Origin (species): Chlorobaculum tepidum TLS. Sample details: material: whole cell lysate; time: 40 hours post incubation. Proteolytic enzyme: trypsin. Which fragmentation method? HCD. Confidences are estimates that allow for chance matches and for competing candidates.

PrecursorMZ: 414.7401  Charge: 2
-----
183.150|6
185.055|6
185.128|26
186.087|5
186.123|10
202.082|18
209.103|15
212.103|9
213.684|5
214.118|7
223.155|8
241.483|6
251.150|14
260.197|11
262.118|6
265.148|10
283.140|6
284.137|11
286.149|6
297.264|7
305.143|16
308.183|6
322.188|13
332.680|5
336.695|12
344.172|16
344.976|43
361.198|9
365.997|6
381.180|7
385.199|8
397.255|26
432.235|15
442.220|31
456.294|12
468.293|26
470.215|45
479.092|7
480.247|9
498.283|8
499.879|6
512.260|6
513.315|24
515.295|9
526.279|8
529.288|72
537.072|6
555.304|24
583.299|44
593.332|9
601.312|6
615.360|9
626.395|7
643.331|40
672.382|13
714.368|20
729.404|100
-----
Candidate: VGGFAHLK
ID confidence: high
Chemical formula: C39H61N11O9 | Calculated mass: 827.4654 Da | Precursor mass error: +0.3 ppm | Share of listed intensity explained: 27% | Bonds covered: 6 of 7 | Protein's organism: Chlorobaculum tepidum | Order taken from the database: L7-K8
Ions assigned:
* 186.123 = a3
* 214.118 = b3
* 260.197 = y2
* 262.118 = int. GGF
* 308.183 = y5++
* 322.188 = int. AHL
* 332.680 = b7-H2O++
* 336.695 = y6++
* 397.255 = y3
* 468.293 = y4
* 615.360 = y5
* 672.382 = y6
* 729.404 = y7